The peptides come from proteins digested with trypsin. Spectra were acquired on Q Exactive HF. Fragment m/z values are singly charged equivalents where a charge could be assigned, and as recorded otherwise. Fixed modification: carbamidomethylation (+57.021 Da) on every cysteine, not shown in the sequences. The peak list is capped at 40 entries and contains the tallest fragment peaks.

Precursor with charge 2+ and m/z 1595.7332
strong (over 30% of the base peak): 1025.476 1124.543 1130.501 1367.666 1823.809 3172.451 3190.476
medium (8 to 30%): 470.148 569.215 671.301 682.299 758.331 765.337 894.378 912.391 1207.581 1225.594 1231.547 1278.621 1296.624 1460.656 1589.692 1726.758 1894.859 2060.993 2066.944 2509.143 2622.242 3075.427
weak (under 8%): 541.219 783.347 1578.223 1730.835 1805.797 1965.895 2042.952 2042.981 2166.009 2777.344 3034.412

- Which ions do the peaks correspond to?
    470.148 b4
  541.219 a5
  569.215 b5
  671.301 y6
  682.299 b6
  758.331 y7
  765.337 b7-H2O
  783.347 b7
  894.378 b8-H2O
  912.391 b8
  1025.476 b9
  1124.543 b10
  1130.501 y11
  1207.581 b11-H2O
  1225.594 b11
  1231.547 y12
  1278.621 b12-H2O
  1296.624 b12
  1367.666 b13
  1460.656 y15
  1589.692 y16
  1726.758 y17
  1730.835 b16
  1805.797 y18-H2O
  1823.809 y18
  1894.859 y19
  1965.895 y20
  2042.952 b20-H2O
  2060.993 b20
  2066.944 y21
  2166.009 y22
  2622.242 y26
  3075.427 y30
  3190.476 precursor

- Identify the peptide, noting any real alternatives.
    DCHGVLTELVTAAPHEGTATPSSTSPSTTEH (confidence 0.99)

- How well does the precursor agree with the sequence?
  Calculated m/z: 1595.7333; error: -0.1 ppm.

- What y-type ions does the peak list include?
  y6, y7, y11, y12, y15, y16, y17, y18, y19, y20, y21, y22, y26 and y30.

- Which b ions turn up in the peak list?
  b4, b5, b6, b7, b8, b9, b10, b11, b12, b13, b16 and b20.

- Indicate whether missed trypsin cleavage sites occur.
  None.